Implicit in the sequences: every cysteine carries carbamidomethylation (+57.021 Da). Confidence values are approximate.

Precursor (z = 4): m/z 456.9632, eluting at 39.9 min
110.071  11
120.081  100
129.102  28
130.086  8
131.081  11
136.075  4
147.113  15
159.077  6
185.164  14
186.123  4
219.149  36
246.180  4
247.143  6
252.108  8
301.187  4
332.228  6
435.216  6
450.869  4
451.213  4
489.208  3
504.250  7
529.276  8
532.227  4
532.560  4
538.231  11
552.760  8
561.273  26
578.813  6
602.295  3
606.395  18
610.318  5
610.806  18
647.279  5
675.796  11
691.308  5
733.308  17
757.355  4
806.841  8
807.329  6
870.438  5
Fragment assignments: {"y1": 147.113, "y3": 301.187, "y6": 691.308, "y11++": 647.279, "y12++": 675.796, "y12+++": 450.869, "y13++": 733.308, "y13+++": 489.208, "y14++": 806.841, "y14+++": 538.231, "b8++": 435.216, "y1-H2O": 129.102, "y1-NH3": 130.086, "a2": 185.164, "Imm-H": 110.071, "Imm-F": 120.081}
Top hit: IVFDGHEAHQTCEGPK
Match probability: 99%
Modified residues: only the fixed ones
Elemental formula: C78H117N23O26S
Calculated mass: 1823.8261 Da
Precursor error: -1.3 ppm
Bonds covered: 8 of 15
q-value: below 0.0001
Order not fixed by the main ion series: I1-V2, H6-A8, H9-Q10, T11-E13, G14-P15
Likely also present: FVNHLM(ox)YDGKK [z=3] - b2 247.143, y3 332.228, y5 610.318, y6 757.355, y7 870.438

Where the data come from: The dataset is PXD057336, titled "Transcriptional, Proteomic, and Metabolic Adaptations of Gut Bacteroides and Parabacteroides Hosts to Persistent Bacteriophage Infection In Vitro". Enzyme used for proteolysis: trypsin. Recorded with HCD fragmentation (instrument: Orbitrap Exploris 480).